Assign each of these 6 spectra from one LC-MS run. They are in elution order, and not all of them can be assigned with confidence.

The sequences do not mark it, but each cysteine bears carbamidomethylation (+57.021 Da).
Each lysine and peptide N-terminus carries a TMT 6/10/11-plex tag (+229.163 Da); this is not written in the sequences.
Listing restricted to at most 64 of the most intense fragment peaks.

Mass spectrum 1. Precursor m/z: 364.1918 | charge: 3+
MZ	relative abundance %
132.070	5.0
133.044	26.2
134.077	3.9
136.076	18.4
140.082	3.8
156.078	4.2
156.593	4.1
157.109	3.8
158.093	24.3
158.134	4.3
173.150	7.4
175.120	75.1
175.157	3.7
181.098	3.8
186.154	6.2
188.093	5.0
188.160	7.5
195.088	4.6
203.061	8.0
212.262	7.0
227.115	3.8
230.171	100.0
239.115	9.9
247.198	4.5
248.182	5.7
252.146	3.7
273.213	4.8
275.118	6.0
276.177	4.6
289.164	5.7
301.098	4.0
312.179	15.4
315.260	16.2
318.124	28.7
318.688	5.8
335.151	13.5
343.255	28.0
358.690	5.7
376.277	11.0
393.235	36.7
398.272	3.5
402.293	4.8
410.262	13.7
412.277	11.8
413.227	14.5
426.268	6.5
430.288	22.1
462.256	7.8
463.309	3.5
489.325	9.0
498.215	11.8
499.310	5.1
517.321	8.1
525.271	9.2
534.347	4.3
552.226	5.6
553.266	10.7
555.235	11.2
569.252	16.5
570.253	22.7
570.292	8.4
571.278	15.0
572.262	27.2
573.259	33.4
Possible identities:
#1 ISSCTHR with an M+1 precursor - 90%
Peak labels:
- y1, 175.12
- y2, 312.18
- y2²⁺, 156.59
- y3, 413.23
- y4, 573.26
- b1, 343.26
- b2, 430.29
- b3, 517.32
- y1-H2O, 157.11
- y1-NH3, 158.09
- b2-H2O, 412.28
- b3-H2O, 499.31
- a1, 315.26
- a2, 402.29
- a3, 489.33
- imm C(cam), 133.04
- cleaved tag, 230.17

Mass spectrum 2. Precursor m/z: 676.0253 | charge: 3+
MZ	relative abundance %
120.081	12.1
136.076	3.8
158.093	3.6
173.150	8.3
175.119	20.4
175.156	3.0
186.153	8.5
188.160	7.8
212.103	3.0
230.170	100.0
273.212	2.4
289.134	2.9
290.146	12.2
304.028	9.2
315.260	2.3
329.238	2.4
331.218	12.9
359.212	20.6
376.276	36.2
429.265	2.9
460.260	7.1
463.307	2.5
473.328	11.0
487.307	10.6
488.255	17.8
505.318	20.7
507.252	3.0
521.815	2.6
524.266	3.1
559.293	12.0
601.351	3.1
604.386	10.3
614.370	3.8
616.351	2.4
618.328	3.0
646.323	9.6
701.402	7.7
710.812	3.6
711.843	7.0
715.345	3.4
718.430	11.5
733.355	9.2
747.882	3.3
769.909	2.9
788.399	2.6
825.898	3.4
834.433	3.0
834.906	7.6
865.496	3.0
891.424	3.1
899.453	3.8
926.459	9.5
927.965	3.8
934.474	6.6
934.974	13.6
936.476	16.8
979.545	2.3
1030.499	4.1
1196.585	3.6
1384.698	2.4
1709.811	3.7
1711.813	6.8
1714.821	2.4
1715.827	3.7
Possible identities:
#1 EEASSTGRNFNVEK - 99%
Peak labels:
- y1, 376.28
- y2, 505.32
- y3, 604.39
- y4, 718.43
- y5, 865.50
- y6, 979.55
- y12²⁺, 769.91
- y13²⁺, 834.43
- b1, 359.21
- b2, 488.26
- b3, 559.29
- b4, 646.32
- b5, 733.36
- b7, 891.42
- b8²⁺, 524.27
- b11²⁺, 711.84
- b13²⁺, 825.90
- y2-H2O, 487.31
- y4-NH3, 701.40
- b5-H2O, 715.35
- b8-NH3, 1030.50
- a1, 331.22
- a2, 460.26
- a4, 618.33
- imm F, 120.08
- cleaved tag, 230.17

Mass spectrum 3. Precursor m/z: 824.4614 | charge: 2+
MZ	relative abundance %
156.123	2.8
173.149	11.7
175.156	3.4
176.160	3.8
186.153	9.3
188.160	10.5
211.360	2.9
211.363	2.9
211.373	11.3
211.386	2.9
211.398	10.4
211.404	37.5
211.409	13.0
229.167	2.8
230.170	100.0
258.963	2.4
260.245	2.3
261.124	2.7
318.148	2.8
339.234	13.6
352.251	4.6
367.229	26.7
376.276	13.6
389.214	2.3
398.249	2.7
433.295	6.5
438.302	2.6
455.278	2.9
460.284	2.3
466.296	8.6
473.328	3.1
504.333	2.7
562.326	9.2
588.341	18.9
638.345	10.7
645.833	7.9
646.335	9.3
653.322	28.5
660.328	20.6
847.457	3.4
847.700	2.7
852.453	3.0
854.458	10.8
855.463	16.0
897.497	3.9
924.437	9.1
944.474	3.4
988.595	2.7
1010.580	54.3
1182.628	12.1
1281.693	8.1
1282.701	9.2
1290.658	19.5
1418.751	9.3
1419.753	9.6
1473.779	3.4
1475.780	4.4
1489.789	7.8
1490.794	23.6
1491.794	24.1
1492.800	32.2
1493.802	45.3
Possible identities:
#1 HVGDLGNVTAGK + a sodium ion in place of a proton (+21.982 Da) (site open) - 90%
Peak labels:
- y1, 376.28
- y2, 433.30
- y3, 504.33
- y8, 988.60
- y10, 1182.63
- y11, 1281.69
- b1, 367.23
- b2, 466.30
- b4, 660.33
- b7, 944.47
- a1, 339.23
- a2, 438.30
- cleaved tag, 230.17
- y11+i, 1282.70

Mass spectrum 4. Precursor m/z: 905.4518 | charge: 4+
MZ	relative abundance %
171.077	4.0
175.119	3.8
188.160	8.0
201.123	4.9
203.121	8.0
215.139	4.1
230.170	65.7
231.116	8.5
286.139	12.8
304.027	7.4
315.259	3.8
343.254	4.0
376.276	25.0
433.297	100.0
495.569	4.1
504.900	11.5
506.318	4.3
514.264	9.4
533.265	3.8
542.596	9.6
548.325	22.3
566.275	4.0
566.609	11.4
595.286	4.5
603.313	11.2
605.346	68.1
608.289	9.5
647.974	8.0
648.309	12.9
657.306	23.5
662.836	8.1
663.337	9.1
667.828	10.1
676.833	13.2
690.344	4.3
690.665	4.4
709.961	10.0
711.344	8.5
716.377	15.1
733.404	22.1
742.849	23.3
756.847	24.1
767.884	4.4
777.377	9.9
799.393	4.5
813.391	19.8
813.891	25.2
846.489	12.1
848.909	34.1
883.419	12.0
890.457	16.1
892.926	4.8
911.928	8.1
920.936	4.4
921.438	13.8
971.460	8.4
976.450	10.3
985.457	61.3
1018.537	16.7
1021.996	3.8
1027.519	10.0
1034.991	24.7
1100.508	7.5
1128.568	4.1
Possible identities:
#1 CNVSSLHTSHCLASGEVMVSTLGDLQGN(deam)GK with an M+1 precursor - 90%
Peak labels:
- y1, 376.28
- y2, 433.30
- y3, 548.33
- y4, 605.35
- y5, 733.40
- y6, 846.49
- y8, 1018.54
- b3, 603.31
- b4, 690.34
- b5, 777.38
- b6, 890.46
- b7, 1027.52
- b7²⁺, 514.26
- b8, 1128.57
- b10²⁺, 676.83
- b11²⁺, 756.85
- b11³⁺, 504.90
- b12²⁺, 813.39
- b12³⁺, 542.60
- b13²⁺, 848.91
- b13³⁺, 566.28
- b14³⁺, 595.29
- b15²⁺, 920.94
- b16²⁺, 985.46
- b16³⁺, 657.31
- b17²⁺, 1034.99
- b18²⁺, 1100.51
- y5-NH3, 716.38
- b10-H2O²⁺, 667.83
- b14-H2O²⁺, 883.42
- b15-H2O²⁺, 911.93
- b16-H2O²⁺, 976.45
- int SL, 201.12
- int VM-CO, 203.12
- int TL, 215.14
- int VM, 231.12
- int GEV, 286.14
- cleaved tag, 230.17
- b13³⁺+i, 566.61
- b12²⁺+i, 813.89
- b15²⁺+i, 921.44

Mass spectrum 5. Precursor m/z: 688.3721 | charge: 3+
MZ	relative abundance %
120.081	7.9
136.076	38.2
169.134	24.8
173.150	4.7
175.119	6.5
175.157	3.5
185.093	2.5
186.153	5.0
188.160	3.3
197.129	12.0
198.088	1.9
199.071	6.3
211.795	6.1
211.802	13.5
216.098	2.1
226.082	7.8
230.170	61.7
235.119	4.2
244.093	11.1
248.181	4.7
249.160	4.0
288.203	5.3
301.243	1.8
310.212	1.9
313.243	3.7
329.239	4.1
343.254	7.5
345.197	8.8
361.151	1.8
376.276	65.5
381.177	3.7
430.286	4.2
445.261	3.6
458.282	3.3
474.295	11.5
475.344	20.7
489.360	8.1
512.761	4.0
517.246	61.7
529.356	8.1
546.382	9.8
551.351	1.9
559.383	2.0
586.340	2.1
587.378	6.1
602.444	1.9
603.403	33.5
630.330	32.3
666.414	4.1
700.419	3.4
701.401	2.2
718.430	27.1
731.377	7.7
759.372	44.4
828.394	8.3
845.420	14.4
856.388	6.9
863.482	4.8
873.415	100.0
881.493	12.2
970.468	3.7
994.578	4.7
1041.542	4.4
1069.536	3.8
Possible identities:
#1 DGDLENPVLYN(deam)GAVK - 99%
Peak labels:
- y1, 376.28
- y2, 475.34
- y3, 546.38
- y4, 603.40
- y5, 718.43
- y6, 881.49
- y7, 994.58
- b1, 345.20
- b3, 517.25
- b4, 630.33
- b5, 759.37
- b6, 873.42
- b7, 970.47
- b8, 1069.54
- y3-NH3, 529.36
- y5-NH3, 701.40
- b6-NH3, 856.39
- a5, 731.38
- a6, 845.42
- a8, 1041.54
- int PV-CO, 169.13
- int PV, 197.13
- int EN-CO, 216.10
- int EN-H2O, 226.08
- int EN, 244.09
- int PVL, 310.21
- imm Y, 136.08
- cleaved tag, 230.17

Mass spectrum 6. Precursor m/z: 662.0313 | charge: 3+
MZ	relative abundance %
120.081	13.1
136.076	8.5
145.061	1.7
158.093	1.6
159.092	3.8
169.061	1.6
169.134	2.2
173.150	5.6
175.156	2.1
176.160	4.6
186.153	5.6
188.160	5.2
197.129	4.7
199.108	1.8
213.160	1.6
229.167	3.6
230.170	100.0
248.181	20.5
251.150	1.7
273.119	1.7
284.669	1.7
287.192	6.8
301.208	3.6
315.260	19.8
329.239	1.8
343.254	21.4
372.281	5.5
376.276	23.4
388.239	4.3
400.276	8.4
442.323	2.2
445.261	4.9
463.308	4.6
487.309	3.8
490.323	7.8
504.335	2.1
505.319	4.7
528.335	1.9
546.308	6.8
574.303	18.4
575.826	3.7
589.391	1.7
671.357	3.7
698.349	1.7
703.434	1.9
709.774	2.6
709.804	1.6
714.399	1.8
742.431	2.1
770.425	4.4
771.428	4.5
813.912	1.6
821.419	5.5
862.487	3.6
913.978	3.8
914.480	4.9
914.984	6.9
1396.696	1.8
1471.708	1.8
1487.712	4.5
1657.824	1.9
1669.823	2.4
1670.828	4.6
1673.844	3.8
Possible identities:
#1 IFVGGLNPEATEEK plus a sodium ion in place of a proton (+21.982 Da), site not determined - 40%
#2 anything else - 60%
Peak labels:
- y1, 376.28
- y2, 505.32
- y11²⁺, 698.35
- y13²⁺, 821.42
- b1, 343.25
- b2, 490.32
- b3, 589.39
- b5, 703.43
- y2-H2O, 487.31
- a1, 315.26
- imm F, 120.08
- cleaved tag, 230.17

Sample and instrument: Species: Mus musculus. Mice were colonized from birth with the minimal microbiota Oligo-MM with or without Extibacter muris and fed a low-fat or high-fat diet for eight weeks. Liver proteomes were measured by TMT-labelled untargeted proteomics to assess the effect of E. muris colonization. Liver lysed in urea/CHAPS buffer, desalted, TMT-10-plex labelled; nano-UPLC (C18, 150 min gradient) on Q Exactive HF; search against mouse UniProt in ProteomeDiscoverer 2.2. Recorded for this sample: material: liver. The digestion used trypsin. Which instrument? Q Exactive HF.